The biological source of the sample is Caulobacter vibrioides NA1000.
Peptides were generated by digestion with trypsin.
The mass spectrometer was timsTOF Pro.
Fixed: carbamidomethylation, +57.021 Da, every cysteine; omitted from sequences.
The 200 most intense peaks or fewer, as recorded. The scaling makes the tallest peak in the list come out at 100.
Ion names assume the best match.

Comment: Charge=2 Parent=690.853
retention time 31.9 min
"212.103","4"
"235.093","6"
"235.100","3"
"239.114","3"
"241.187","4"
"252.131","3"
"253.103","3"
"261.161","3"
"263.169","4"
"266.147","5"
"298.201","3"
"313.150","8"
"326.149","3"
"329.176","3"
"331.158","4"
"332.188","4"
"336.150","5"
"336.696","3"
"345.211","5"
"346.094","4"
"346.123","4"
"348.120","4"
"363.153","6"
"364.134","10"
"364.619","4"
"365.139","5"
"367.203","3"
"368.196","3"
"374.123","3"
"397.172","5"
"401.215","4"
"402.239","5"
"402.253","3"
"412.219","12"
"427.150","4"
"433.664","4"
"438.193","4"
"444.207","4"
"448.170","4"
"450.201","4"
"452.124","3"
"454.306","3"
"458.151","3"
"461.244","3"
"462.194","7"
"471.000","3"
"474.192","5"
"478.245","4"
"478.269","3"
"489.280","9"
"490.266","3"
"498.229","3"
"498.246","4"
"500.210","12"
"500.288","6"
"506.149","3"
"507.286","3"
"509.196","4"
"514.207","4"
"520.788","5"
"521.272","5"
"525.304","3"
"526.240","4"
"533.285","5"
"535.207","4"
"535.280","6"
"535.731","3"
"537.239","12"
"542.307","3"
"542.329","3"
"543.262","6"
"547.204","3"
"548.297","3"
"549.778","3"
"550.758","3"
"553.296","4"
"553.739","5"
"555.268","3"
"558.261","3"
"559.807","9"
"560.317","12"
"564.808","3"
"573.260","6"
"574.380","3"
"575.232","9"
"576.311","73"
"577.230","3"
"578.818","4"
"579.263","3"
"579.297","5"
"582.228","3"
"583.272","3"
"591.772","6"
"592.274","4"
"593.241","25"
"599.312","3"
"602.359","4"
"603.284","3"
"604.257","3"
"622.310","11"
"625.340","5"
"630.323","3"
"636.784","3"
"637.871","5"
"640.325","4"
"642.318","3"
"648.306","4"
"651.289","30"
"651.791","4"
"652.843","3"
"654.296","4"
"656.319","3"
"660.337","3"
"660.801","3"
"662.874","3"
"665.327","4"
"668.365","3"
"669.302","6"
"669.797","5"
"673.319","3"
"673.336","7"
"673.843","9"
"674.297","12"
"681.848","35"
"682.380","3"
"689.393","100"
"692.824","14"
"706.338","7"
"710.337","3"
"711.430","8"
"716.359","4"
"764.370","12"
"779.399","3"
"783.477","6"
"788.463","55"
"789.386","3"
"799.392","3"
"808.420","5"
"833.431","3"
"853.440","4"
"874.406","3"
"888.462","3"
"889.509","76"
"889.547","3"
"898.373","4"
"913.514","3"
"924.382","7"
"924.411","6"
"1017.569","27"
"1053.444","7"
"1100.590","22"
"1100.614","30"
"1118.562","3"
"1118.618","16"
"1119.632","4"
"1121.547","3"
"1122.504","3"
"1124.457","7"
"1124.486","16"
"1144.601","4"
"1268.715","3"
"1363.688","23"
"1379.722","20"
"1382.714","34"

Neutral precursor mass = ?
1379.691 Da, obtained as 2 × (m/z − 1.00728).

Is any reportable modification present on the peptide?
No modification to report.

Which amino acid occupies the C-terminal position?
Arginine, i.e. R.

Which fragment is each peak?
* 402.239 = y3 +VQR
* 489.280 = y4 +S
* 576.311 = y5 +S
* 788.463 = y7 +VL
* 889.509 = y8 +T
* 1017.569 = y9 +Q
* 1118.618 = y10 +T
* 559.807 = y10++
* 625.340 = y11++ +M
* 364.134 = b3 +MMT
* 593.241 = b5 +QT
* 500.288 = y9-H2O++
* 1100.614 = y10-H2O
* 346.123 = b3-H2O
* 474.192 = b4-H2O
* 575.232 = b5-H2O
* 674.297 = b6-H2O
* 874.406 = b8-H2O
* 235.093 = a2
* 681.848 = p-H2O++
* 365.139 = b3 M+1

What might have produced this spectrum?
* MMTQTVLSSVQR (0.99)

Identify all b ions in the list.
b3 and b5.

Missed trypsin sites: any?
Missed sites: 0.

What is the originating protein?
Coproporphyrinogen-III oxidase (hemN, A0A0H3C9G8), residues 1 to 12.

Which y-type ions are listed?
y3, y4, y5, y7, y8, y9, y10 and y11.